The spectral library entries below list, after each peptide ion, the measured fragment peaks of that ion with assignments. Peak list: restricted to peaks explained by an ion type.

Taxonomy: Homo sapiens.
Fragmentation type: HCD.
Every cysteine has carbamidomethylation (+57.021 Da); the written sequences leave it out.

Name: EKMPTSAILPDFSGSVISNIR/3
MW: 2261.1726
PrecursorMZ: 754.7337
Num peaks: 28
120.08 37 Imm-F
175.12 20 y1
185.09 13 int. PD-28
213.09 48 int. PD
240.14 11 b2-18
357.18 11 int. PTSA
360.16 14 int. PDF
447.19 11 int. PDFS
470.26 16 int. PTSAI
489.28 57 y4
602.37 100 y5
637.34 14 y12-18(2+)
646.34 53 y12(2+)
701.44 33 y6
702.88 11 y13(2+)
727.35 25 b7-18
745.35 17 b7
788.47 33 y7
840.44 53 b8-18
845.49 79 y8
858.44 34 b8
932.52 61 y9
953.52 23 b9-18
971.53 35 b9
1079.59 28 y10
1183.61 12 b11
1194.62 19 y11
1291.67 68 y12
Conf.: 99%